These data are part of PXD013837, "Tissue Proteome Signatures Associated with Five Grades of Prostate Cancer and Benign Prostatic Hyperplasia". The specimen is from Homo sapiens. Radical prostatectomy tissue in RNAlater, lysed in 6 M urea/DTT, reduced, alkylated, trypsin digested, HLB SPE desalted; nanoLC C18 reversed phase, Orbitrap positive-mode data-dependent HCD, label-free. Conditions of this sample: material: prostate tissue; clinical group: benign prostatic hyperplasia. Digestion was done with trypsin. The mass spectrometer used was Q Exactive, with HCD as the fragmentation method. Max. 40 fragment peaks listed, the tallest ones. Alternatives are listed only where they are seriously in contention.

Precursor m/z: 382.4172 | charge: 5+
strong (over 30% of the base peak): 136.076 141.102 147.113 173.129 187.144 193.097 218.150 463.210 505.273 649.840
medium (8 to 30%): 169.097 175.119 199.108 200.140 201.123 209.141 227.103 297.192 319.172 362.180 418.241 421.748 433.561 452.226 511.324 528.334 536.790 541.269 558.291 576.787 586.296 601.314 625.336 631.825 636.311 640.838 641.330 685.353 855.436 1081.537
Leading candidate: VTIKPAPETEKRPQDAK
Estimated confidence: 0.99
Formula: C83H142N24O27 | Monoisotopic mass: 1907.0476 Da | Explained intensity: 34% | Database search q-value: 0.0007 | Observed mass: 1907.050 Da | Residues the ladder does not order: V1-T2, I3-P5, T9-E10, K11-R12, P13-D15
Fragment ions: 147.113 y1+, 218.150 y2+, 558.291 y5+, 421.748 y7++, 536.790 y9++, 601.314 y10++, 649.840 y11++, 433.561 y11+++, 685.353 y12++, 201.123 b2+, 200.140 y2-H2O+, 541.269 y5-NH3+, 640.838 y11-H2O++, 641.330 y11-NH3++, 173.129 a2+, 297.192 internal KPA